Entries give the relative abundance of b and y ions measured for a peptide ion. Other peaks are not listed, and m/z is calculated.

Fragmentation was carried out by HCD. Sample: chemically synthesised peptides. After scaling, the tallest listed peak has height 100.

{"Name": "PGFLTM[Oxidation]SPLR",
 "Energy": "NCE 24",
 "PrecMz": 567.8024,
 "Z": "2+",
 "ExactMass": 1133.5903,
 "mz": [155.081, 175.119, 288.203, 302.150, 360.689, 385.256, 415.234, 417.231, 472.288, 490.765, 516.282, 519.276, 619.323, 663.317, 720.371, 750.349, 833.455, 960.486, 980.523, 1037.545],
 "I": [41, 12, 2, 76, 2, 15, 37, 5, 24, 15, 11, 2, 34, 7, 100, 5, 60, 7, 34, 52],
 "ann": ["b2", "y1", "y2", "b3", "y6++", "y3", "b4", "y7++", "y4", "y8++", "b5", "y9++", "y5", "b6", "y6", "b7", "y7", "b9", "y8", "y9"]}

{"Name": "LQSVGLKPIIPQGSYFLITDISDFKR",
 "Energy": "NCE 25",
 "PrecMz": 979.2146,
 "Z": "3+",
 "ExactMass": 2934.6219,
 "mz": [175.119, 242.150, 329.182, 428.250, 450.282, 491.254, 547.796, 598.356, 604.338, 652.341, 677.872, 709.922, 759.404, 765.425, 791.454, 831.430, 864.988, 880.452, 895.460, 921.530, 943.986, 981.500, 1049.672, 1094.584, 1105.596],
 "I": [22, 48, 8, 16, 20, 10, 17, 14, 18, 31, 14, 11, 12, 29, 8, 10, 22, 48, 11, 11, 57, 100, 79, 58, 34],
 "ann": ["y1", "b2", "b3", "b4", "y3", "y8++", "y9++", "b6", "y10++", "y5", "y11++", "b14++", "y12++", "y6", "b15++", "y14++", "b16++", "y7", "y15++", "b17++", "y16++", "y8", "b10", "y9", "y19++"]}

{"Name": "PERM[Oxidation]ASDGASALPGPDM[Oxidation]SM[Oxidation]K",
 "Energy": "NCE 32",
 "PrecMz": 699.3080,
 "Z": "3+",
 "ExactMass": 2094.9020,
 "mz": [147.113, 344.658, 381.180, 402.171, 430.682, 447.688, 466.201, 504.230, 509.717, 528.216, 545.235, 688.308, 740.295, 797.317, 803.335, 894.370, 931.394, 1018.426, 1089.463, 1202.547],
 "I": [5, 4, 5, 11, 11, 63, 18, 7, 35, 6, 23, 6, 7, 10, 11, 100, 5, 6, 34, 20],
 "ann": ["y1", "b6++", "y3", "b7++", "b8++", "y8++", "b9++", "y9++", "b10++", "y4", "b11++", "b6", "y6", "y7", "b7", "y8", "b9", "b10", "b11", "b12"]}

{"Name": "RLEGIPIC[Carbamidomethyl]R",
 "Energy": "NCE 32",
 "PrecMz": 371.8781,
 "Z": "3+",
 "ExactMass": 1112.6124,
 "mz": [175.119, 200.121, 270.192, 273.147, 285.174, 335.150, 399.235, 448.234, 456.257, 545.286, 569.341, 715.392],
 "I": [27, 1, 6, 31, 1, 30, 26, 44, 100, 70, 17, 1],
 "ann": ["y1", "b3++", "b2", "y4++", "b5++", "y2", "b3", "y3", "b4", "y4", "b5", "y6"]}